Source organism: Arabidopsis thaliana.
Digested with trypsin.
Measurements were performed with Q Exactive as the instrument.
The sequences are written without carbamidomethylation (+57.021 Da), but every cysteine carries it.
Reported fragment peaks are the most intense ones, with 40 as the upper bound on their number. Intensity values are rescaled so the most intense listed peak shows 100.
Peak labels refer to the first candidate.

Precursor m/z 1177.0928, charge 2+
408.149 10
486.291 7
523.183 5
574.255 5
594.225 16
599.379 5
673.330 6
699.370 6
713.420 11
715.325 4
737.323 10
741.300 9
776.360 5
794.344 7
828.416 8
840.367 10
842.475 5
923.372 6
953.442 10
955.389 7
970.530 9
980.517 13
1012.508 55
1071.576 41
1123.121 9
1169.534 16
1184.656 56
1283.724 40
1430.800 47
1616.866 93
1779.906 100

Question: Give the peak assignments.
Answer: 486.291 = y4; 574.255 = b5; 594.225 = internal PM[Oxidation]YGE; 599.379 = y5; 713.420 = y6; 737.323 = b6; 794.344 = b7; 842.475 = y7; 923.372 = b8; 970.530 = y8; 980.517 = y17-CH4SO²⁺; 1012.508 = y17²⁺; 1071.576 = y9; 1169.534 = b10; 1184.656 = y10; 1283.724 = y11; 1430.800 = y12; 1616.866 = y14; 1779.906 = y15

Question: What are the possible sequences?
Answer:
1. TLDPM[Oxidation]YGEFVLTQENIEIPK - 85%
2. TLDP[Oxidation]MYGEFVLTQENIEIPK - 15%

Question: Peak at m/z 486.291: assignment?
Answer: The ion observed at m/z 486.291 is y4. It represents the last 4 residues (EIPK), charge 1+.

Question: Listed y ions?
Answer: y4, y5, y6, y7, y8, y9, y10, y11, y12, y14, y15 and y17.

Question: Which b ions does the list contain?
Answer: b5, b6, b7, b8 and b10.